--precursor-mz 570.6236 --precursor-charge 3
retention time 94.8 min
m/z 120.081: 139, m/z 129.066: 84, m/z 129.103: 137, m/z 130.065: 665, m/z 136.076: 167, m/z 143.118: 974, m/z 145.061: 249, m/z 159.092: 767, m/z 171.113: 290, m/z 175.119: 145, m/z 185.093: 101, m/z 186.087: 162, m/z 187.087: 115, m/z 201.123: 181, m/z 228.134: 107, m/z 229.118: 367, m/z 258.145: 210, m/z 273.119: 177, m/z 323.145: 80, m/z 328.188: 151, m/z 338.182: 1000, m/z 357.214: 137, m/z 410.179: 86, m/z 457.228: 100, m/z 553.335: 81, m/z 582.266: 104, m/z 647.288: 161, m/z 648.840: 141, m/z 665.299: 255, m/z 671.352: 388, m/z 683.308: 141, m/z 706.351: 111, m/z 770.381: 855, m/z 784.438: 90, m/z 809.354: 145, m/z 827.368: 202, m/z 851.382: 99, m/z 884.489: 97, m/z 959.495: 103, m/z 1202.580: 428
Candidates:
1. AVGADSLLRPYNDYR [very strong]
PTMs: none
Monoisotopic mass: 1708.8533 Da
Precursor error: -2.5 ppm
Share of listed intensity explained: 44%
Cleavages seen: 7 of 14
Annotation: 175.119 (y1); 338.182 (y2); 827.368 (y6); 648.840 (y10^2+); 706.351 (y11^2+); 770.381 (y13^2+); 171.113 (b2); 228.134 (b3); 809.354 (y6-H2O); 143.118 (a2); 129.066 (int. GA); 201.123 (int. SL); 136.076 (imm(Y))

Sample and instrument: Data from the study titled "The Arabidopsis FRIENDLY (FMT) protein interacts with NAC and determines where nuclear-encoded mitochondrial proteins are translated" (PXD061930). The specimen is from Arabidopsis thaliana. Conditions of this sample: material: seedlings; time: 8 days growth, 6 h biotin labelling; medium: liquid medium; extract: streptavidin-purified biotinylated proteins, on-bead trypsin digest. Proteolysis: trypsin. MS instrument: Q Exactive Plus.